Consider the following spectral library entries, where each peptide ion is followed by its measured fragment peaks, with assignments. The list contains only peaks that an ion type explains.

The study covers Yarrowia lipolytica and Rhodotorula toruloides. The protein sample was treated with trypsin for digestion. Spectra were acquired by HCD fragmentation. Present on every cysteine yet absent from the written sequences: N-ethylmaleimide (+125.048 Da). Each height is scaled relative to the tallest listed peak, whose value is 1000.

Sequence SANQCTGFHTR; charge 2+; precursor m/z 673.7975
110.0702,"145" [immonium H]
131.0803,"210" [a2]
159.0750,"169" [b2]
175.1176,"192" [y1]
243.1076,"569" [internal-NQ]
256.0917,"88" [b3-NH3]
273.1197,"114" [b3]
276.1657,"177" [y2]
413.2234,"301" [y3]
528.7344,"157" [y8-H2O++]
529.2289,"123" [y8-NH3++]
560.2913,"129" [y4]
577.7372,"174" [b10-H2O++]
585.7609,"121" [y9-H2O++]
586.2529,"162" [y9-NH3++]
594.7621,"492" [y9++]
617.3156,"382" [y5]
630.2853,"86" [y10++]
665.2849,"357" [precursor-NH3++]
718.3613,"525" [y6]
946.4174,"1000" [y7]
1057.4526,"122" [y8-NH3]
1074.4780,"369" [y8]
1188.5209,"279" [y9]
Match probability: 0.99